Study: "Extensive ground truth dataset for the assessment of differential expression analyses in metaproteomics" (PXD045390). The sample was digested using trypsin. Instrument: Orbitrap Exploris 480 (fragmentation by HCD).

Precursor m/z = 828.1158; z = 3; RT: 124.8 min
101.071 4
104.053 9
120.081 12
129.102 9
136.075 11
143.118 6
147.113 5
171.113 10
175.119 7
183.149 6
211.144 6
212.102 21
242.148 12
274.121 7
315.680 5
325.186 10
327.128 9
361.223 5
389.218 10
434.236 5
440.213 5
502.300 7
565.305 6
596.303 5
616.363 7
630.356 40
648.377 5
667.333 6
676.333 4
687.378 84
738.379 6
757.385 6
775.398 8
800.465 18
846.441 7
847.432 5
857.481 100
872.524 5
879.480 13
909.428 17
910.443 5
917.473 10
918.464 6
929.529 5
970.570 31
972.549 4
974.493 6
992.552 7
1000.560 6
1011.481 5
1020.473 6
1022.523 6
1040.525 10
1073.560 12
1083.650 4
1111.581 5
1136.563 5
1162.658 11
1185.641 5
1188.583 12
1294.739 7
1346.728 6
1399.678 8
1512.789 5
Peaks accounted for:
ion	m/z
y1	175.12
y4	434.24
y6	630.36
y6++	315.68
y7	687.38
y8	800.47
y9	857.48
y10	970.57
y11	1083.65
y13	1294.74
b2	171.11
b3	242.15
b4	389.22
b5	502.30
b8	775.40
b9	846.44
b10	917.47
b11	974.49
b12	1073.56
b13	1188.58
b15	1399.68
b8-H2O	757.39
a2	143.12
a4	361.22
int PN	212.10
int PNL	325.19
int DPN	327.13
int DPNL	440.21
Imm-F	120.08
Top candidate: GLAFIDSAAAGVDPNLLGIGPVASTR [high]
Molecular formula: C110H180N30O35
Theoretical neutral mass: 2481.3227 Da
Precursor mass error: +1.1 ppm
Explained intensity: 67%
Bonds covered: 18 of 25
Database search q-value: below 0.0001
Precursor neutral mass: 2481.326 Da
Residues whose order the peaks leave open: G1-L2, D6-A8, P14-N15, P21-V22, A23-T25